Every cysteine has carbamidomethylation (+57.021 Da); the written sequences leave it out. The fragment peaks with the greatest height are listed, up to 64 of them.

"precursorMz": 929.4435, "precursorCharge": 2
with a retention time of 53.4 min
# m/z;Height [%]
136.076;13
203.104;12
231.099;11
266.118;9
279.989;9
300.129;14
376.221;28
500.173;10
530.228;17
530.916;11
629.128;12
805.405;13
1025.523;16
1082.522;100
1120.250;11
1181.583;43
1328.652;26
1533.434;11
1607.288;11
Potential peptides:
#1 TENNAFVGGYSNDIAGTK (prob. 0.90)
Calculated mass: 1856.8541 Da; Precursor error: +9.9 ppm; Observed mass: 1856.872 Da; Order not fixed by the main ion series: T1-E2, N3-A5, G8-Y10, S11-I14, A15-K18
Fragment annotation: [(376.221, "y4"), (805.405, "y8"), (1082.522, "y11"), (1181.583, "y12"), (1328.652, "y13"), (231.099, "b2"), (530.228, "b5"), (203.104, "a2"), (136.076, "Y immonium")]

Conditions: The peptides result from digestion with trypsin. Acquired on Orbitrap Fusion Lumos with HCD.